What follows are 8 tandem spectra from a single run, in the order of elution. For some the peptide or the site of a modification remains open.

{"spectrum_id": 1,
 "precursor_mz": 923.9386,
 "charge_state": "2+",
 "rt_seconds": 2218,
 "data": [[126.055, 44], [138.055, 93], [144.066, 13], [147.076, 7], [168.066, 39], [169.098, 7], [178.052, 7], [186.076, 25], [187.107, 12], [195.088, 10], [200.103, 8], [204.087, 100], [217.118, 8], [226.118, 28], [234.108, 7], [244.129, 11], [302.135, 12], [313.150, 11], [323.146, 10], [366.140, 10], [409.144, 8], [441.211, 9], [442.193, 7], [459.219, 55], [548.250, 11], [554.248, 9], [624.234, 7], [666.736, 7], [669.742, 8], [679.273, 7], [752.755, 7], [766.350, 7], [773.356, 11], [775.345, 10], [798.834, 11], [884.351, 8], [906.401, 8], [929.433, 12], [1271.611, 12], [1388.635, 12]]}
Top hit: GHQPQPATTPTGSQPQSQ
Match probability: 90%
Close rivals: nothing close
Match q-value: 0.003 | Protein: Ataxin-2-like protein (Atxn2l, Q7TQH0)
Ion assignments:
147.08 → y1 +Q
234.11 → y2 +S
459.22 → y4 +PQ
929.43 → y9
195.09 → b2 +GH
323.15 → b3 +Q
548.25 → b5 +PQ
1388.64 → b14
441.21 → y4-18
442.19 → y4-17
313.15 → internal SQP

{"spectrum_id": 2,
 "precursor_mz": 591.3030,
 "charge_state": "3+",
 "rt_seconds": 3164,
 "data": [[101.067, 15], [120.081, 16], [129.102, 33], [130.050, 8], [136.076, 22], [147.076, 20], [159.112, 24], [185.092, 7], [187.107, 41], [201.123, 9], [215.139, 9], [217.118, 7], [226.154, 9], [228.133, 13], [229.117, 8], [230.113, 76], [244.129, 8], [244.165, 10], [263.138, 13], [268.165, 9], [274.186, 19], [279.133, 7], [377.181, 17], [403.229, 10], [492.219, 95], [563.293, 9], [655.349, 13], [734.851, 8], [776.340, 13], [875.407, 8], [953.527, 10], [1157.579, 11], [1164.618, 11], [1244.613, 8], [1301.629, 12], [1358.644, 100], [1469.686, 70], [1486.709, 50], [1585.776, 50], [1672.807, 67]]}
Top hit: VSVQGGSGPKVEEDEVR
Match probability: 90%
Close rivals: nothing close
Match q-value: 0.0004 | Protein: Diacylglycerol O-acyltransferase 1 (Dgat1, Q9Z2A7)
Ion assignments:
274.19 → y2 +VR
403.23 → y3 +E
776.34 → y6 +EED
875.41 → y7 +V
1157.58 → y10 +GPK
1244.61 → y11 +S
1301.63 → y12 +G
1358.64 → y13 +G
1486.71 → y14 +Q
1585.78 → y15 +V
1672.81 → y16 +S
187.11 → b2 +VS
563.29 → b12^2
1469.69 → y14-17
734.85 → y14-18^2
268.17 → b3-18
159.11 → a2
201.12 → internal VE-28
226.15 → internal PK
228.13 → internal VQ
229.12 → internal VE

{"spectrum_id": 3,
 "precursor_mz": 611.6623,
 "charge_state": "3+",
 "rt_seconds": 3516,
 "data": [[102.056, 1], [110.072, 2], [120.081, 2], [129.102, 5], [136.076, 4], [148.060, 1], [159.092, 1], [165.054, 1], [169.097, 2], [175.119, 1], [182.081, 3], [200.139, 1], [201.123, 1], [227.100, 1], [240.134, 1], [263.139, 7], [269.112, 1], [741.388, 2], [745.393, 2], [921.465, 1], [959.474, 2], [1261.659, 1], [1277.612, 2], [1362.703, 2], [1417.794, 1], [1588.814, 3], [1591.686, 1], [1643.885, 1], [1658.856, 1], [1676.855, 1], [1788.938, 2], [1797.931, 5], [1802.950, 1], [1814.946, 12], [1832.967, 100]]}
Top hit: QVSRTSGGAGGLGSLRSSR
Match probability: 60%
Close rivals: nothing close
Ion assignments:
175.12 → y1 +R
1261.66 → y14
1362.70 → y15 +T
1658.86 → b18
745.39 → y7-17
1588.81 → y17-17
200.14 → a2
1832.97 → parent

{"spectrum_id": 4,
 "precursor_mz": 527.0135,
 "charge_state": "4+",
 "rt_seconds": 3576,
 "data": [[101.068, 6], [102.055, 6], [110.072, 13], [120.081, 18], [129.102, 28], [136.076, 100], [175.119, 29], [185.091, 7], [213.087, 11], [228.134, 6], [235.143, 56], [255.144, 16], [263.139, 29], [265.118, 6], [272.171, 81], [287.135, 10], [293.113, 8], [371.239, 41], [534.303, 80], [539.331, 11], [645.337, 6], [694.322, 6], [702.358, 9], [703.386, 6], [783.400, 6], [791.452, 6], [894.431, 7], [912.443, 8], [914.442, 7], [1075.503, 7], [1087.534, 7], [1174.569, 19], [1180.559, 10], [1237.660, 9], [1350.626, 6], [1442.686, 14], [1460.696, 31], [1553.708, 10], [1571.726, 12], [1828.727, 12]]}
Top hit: VYETTDKHLSPDGQYVPR
Match probability: 90%
Close rivals: nothing close
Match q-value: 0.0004 | Protein: Anterior gradient protein 2 homolog (Agr2, O88312)
Ion assignments:
175.12 → y1 +R
272.17 → y2 +P
371.24 → y3 +V
534.30 → y4 +Y
263.14 → b2 +VY
1087.53 → b9
1174.57 → b10 +S
1571.73 → b14
255.14 → y2-17
645.34 → y5-17
702.36 → y6-17
914.44 → y8-17
1553.71 → b14-18
235.14 → a2
185.09 → internal SP
213.09 → internal PD
265.12 → internal YE-28
293.11 → internal YE
102.06 → imm. E
110.07 → imm. H
136.08 → imm. Y

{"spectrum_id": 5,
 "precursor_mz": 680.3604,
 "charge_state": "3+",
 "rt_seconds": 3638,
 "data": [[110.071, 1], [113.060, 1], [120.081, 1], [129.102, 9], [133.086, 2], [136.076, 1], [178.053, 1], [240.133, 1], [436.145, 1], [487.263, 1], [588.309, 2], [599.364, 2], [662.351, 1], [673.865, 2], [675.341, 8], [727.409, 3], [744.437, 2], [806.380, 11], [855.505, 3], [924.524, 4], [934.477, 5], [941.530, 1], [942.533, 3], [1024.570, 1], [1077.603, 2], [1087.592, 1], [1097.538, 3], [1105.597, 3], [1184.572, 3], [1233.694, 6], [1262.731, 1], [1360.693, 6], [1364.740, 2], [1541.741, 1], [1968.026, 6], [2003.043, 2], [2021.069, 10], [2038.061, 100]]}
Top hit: [+42.0106]-SIRVTQKSYKMSTSGPRA
Match probability: 90%
Close rivals: nothing close
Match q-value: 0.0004 | Protein: Keratin, type II cytoskeletal 8 (Krt8, P11679)
Ion assignments:
487.26 → y5
588.31 → y6 +T
675.34 → y7 +S
806.38 → y8 +M
934.48 → y9 +K
1097.54 → y10 +Y
1184.57 → y11 +S
727.41 → b6
855.51 → b7 +K
942.53 → b8 +S
1105.60 → b9 +Y
1233.69 → b10 +K
1364.74 → b11 +M
924.52 → b8-18
1087.59 → b9-18
673.87 → b11-18^2
1077.60 → a9
136.08 → imm. Y

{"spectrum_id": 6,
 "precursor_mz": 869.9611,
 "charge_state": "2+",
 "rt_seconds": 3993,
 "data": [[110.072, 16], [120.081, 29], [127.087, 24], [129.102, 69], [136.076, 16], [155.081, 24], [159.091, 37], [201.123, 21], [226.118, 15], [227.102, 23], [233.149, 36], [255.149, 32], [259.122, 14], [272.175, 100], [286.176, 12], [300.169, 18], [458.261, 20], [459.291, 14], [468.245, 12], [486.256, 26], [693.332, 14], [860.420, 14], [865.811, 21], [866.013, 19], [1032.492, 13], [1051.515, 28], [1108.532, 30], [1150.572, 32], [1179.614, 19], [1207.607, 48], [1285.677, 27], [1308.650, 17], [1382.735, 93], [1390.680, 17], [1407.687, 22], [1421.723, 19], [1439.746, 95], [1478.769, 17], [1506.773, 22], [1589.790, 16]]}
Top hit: WIGPPNNNGVTKEVTI
Match probability: 90%
Close rivals: nothing close
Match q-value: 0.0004
Ion assignments:
233.15 → y2 +TI
1285.68 → y12
1382.74 → y13 +P
1439.75 → y14 +G
300.17 → b2 +WI
1150.57 → b11
1407.69 → b13 +KE
1506.77 → b14 +V
1421.72 → y14-18
1032.49 → b10-17
1390.68 → b13-17
1589.79 → b15-18
272.18 → a2
1478.77 → a14
127.09 → internal GP-28
155.08 → internal GP
201.12 → internal VT
458.26 → internal VTKE
159.09 → imm. W

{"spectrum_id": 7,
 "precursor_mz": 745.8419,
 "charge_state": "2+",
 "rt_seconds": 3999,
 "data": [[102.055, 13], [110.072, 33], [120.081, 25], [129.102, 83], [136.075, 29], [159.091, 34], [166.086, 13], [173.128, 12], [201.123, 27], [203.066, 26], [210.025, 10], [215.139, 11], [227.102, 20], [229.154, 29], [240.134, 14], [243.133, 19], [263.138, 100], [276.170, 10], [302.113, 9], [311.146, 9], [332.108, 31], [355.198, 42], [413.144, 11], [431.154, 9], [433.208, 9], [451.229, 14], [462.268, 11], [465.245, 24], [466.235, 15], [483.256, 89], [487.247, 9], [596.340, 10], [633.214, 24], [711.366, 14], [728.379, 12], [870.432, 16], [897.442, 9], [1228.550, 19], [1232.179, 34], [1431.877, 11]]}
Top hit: SDEWDIPEKQPF
Match probability: 99%
Close rivals: nothing close
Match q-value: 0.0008 | Protein: Eukaryotic translation initiation factor 3 subunit B (Eif3b, Q8JZQ9)
Ion assignments:
166.09 → y1 +F
263.14 → y2 +P
203.07 → b2 +SD
332.11 → b3 +E
633.21 → b5 +WD
1228.55 → b10
355.20 → internal PEK
413.14 → internal DEW-18
431.15 → internal DEW
483.26 → internal PEKQ
102.06 → imm. E
120.08 → imm. F
159.09 → imm. W

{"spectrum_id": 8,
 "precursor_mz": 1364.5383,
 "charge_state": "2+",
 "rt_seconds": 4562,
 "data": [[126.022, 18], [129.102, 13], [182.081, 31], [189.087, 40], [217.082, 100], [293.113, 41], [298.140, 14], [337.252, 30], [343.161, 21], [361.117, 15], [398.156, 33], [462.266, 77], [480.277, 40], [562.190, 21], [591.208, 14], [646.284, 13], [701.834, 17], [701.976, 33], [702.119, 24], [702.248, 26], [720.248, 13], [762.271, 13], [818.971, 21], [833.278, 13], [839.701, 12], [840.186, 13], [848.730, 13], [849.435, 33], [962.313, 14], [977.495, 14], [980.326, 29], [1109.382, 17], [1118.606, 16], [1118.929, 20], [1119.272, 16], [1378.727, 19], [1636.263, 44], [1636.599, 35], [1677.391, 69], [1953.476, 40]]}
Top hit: TGEGMDEMEFTEAESNMNDLVSEY
Match probability: 60%
Close rivals: nothing close
Ion assignments:
182.08 → y1 +Y
398.16 → y3 +SE
591.21 → b6
720.25 → b7 +E
980.33 → b9 +ME
293.11 → y2-18
833.28 → b8-18
1109.38 → b10-18
343.16 → internal NDL
361.12 → internal MND

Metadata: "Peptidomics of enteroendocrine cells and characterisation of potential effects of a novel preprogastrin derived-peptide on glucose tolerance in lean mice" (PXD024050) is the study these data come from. Taxon: Mus musculus. Undigested sample; no protease applied. The instrument was Q Exactive.